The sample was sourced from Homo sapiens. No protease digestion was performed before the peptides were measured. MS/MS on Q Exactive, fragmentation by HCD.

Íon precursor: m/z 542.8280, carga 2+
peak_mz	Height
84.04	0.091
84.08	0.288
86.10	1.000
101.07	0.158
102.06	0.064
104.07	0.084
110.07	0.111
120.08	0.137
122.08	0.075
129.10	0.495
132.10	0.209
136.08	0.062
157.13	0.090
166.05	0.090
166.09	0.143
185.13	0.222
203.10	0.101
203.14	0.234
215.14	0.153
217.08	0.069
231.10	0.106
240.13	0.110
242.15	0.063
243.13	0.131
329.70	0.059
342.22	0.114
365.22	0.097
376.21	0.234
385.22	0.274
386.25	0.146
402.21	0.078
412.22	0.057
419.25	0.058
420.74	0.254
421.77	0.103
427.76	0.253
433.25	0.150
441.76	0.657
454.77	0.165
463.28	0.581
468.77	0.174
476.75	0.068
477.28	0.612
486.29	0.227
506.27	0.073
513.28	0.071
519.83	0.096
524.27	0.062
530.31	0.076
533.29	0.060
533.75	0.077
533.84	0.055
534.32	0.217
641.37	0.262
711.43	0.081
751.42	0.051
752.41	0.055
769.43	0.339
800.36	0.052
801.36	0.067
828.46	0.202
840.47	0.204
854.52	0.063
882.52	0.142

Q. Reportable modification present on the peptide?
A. Nope.

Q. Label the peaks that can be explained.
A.
immonium E-H2O: 84.04
immonium K-NH3: 84.08
immonium L/I: 86.10
immonium Q: 101.07
immonium E: 102.06
y1: 132.10
y2-H2O: 185.13
y2: 203.14
a2: 215.14
internal QL: 242.15
b2: 243.13
b6-H2O++: 376.21
b6++: 385.22
y7++: 421.77
b7-NH3++: 433.25
b7++: 441.76
b8-NH3++: 468.77
b8++: 477.28
y8++: 486.29
b4: 513.28
precursor-NH3++: 534.32
b5: 641.37
b6-H2O: 751.42
b6-NH3: 752.41
b6: 769.43
a7: 854.52
b7: 882.52

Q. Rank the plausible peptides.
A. IERNKQLAL
Estimated confidence: 0.99

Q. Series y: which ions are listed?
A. y1, y2, y7 and y8.

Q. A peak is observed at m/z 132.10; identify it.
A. Ion y1 is the peak at m/z 132.10: the last residue (L), charge 1+.

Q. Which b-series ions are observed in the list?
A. b2, b4, b5, b6, b7 and b8.